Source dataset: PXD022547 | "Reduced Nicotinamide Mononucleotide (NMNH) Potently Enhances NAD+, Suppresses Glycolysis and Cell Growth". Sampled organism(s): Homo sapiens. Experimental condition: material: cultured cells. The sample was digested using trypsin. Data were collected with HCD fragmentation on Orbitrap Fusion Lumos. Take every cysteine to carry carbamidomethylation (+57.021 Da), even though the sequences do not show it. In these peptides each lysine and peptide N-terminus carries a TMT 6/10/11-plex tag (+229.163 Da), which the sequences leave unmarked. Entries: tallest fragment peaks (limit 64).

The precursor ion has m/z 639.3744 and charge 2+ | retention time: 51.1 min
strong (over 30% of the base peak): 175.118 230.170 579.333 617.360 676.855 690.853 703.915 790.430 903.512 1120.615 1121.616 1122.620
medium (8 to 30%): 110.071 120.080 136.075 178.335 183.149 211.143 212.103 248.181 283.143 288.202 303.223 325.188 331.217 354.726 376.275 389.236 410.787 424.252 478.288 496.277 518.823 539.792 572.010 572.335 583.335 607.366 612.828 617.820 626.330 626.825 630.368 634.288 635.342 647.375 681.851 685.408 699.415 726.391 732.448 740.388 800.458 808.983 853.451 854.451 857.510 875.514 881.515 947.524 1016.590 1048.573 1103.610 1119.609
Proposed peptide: TFTPNIISR (confidence 0.99)
Precursor mass error: +0.0 ppm; From protein: DNA-directed RNA polymerase III subunit RPC4 (POLR3D, P05423); Location: 57-65; Protein's organism: Homo sapiens; Residues the ladder does not order: P4-N5
Fragment matches:
120.080,imm(F)
175.118,y1
230.170,tag ion
303.223,a1
325.188,internal PNI
331.217,b1
478.288,b2
579.333,b3
630.368,parent-H2O++
699.415,y6
790.430,b5
800.458,y7
875.514,a6
903.512,b6
947.524,y8
1016.590,b7
1103.610,b8